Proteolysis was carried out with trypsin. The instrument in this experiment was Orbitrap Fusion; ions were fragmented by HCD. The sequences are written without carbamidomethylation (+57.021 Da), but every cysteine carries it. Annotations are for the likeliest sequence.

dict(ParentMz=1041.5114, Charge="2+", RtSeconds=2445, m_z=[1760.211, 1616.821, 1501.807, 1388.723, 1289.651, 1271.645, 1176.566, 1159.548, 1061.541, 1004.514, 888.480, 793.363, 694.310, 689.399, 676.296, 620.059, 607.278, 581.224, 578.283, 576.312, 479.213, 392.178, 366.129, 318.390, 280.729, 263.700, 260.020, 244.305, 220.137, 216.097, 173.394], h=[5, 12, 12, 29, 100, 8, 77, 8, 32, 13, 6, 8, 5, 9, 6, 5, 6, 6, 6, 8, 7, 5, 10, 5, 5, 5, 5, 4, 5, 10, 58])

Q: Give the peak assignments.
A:
216.097  b2+
366.129  int SYD
479.213  int SYDL
576.312  y6+
581.224  b5+
676.296  b6-H2O+
689.399  y7+
694.310  b6+
793.363  b7+
1004.514  y9+
1061.541  y10+
1159.548  y11-NH3+
1176.566  y11+
1271.645  y12-H2O+
1289.651  y12+
1388.723  y13+
1501.807  y14+
1616.821  y15+

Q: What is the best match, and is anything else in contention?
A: SQSYDLVLN[Deamidated]GWELGSGSIR - confident, 99%